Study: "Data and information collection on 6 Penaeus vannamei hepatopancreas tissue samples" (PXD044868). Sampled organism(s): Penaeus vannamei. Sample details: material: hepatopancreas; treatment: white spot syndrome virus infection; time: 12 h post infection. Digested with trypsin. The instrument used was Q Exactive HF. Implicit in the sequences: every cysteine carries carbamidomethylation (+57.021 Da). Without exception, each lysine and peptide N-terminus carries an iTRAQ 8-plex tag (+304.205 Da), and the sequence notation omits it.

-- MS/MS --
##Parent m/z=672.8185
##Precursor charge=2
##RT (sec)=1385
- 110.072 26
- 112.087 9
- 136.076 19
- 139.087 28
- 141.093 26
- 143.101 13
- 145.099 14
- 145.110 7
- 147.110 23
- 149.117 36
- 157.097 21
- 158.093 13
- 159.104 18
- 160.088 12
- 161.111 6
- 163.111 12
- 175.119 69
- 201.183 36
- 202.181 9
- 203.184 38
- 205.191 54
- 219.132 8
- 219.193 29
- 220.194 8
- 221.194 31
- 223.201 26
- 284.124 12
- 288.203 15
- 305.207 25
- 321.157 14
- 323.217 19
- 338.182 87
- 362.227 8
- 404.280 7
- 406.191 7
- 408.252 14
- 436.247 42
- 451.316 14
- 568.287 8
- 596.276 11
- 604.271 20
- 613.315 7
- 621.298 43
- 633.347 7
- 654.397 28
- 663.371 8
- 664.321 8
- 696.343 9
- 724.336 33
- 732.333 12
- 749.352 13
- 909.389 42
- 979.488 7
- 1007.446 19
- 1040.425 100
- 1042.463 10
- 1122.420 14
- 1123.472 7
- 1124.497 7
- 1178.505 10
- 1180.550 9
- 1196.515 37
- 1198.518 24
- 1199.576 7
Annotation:
175.119	y1 +R
338.182	y2 +Y
621.298	y5 +PGE
749.352	y6 +Q
909.389	y7 +C
436.247	b1 +M
596.276	b2 +C
724.336	b3 +Q
1007.446	b6 +PGE
158.093	y1-17
321.157	y2-17
604.271	y5-17
732.333	y6-17
408.252	a1
568.287	a2
696.343	a3
664.321	p-17^2
284.124	internal PGE
112.087	imm R-17
136.076	imm Y
Ranked matches:
* MCQPGEYR	good
Theoretical neutral mass: 1343.6269 Da
Error: -3.3 ppm
Intensity explained: 37%
Taxon: Penaeus vannamei
Measured neutral mass: 1343.622 Da
Peptide ends: one end was not made by the enzyme
Order not fixed by the main ion series: P4-E6